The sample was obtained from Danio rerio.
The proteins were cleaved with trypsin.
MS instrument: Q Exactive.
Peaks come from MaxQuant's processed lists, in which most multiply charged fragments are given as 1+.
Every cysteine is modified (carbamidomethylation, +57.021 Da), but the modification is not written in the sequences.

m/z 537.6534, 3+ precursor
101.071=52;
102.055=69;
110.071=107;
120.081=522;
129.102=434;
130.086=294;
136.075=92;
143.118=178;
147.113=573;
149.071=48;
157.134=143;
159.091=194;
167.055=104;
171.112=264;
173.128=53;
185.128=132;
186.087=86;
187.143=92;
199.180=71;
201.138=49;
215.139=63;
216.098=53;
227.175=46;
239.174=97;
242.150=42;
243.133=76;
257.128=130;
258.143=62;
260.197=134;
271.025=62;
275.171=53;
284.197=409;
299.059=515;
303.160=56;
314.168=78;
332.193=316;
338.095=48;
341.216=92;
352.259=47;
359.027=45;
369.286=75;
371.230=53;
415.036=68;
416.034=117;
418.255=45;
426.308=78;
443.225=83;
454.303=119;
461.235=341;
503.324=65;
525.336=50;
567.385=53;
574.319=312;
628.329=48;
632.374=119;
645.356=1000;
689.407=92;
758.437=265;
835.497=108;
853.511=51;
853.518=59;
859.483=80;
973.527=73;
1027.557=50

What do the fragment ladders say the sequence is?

The precursor at m/z 537.6534 with charge 3+ has a neutral mass of 1609.938 Da.

y ladder, starting at 19.018 for water plus a proton, read from the C-terminus:
y1 147.113: +128.095 = K
y2 275.171: +128.058 = Q
y3 332.193: +57.022 = G
y4 461.235: +129.042 = E
y5 574.319: +113.084 = L/I
y6 645.356: +71.037 = A
y7 758.437: +113.081 = L/I
y8 859.483: +101.046 = T
y9 973.527: +114.044 = N
From the last y ion to the intact peptide (MH+): 637.42 = an unassigned stretch

From a start of one proton (1.007), the b ions read from the N-terminal end:
b2 171.112: +170.105 = perhaps A + V, or G + L/I (order unknown)
b3 284.197: +113.085 = L/I
b5 454.303: +170.106 = perhaps A + V, or G + L/I (order unknown)
b6 567.385: +113.082 = L/I
b(n) 853.518: +286.133 = an unassigned stretch

Given the precursor mass, the b ion at 567.385 and the y ion at 973.527 break bonds that are 71.04 apart: A

Together the steps give <170.105>L<170.106>LANTLALEGQK, with each open stretch written as its mass. Any L could be I.

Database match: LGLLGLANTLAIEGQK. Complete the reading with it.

The gap of 170.105 is LG, calculated 170.106.
The gap of 170.106 is LG, calculated 170.106.
Total: 1609.940 Da calculated, 1609.938 Da from the precursor.

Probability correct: 0.99
Annotated peaks:
immonium Q: 101.071
immonium E: 102.055
y1-H2O: 129.102
y1-NH3: 130.086
a2: 143.118
y1: 147.113
LA-CO internal: 157.134
b2: 171.112
LA internal: 185.128
AN internal: 186.087
TL-CO internal: 187.143
LL-CO internal: 199.180
TL internal: 215.139
NT internal: 216.098
LL internal: 227.175
GLA internal: 242.150
IE internal: 243.133
y2-NH3: 258.143
y2: 275.171
b3: 284.197
AIE internal: 314.168
y3: 332.193
GLLG internal: 341.216
a5: 426.308
y4-H2O: 443.225
b5: 454.303
y4: 461.235
b6: 567.385
y5: 574.319
y6-NH3: 628.329
y6: 645.356
y7: 758.437
b9-H2O: 835.497
b9: 853.518
y8: 859.483
y9: 973.527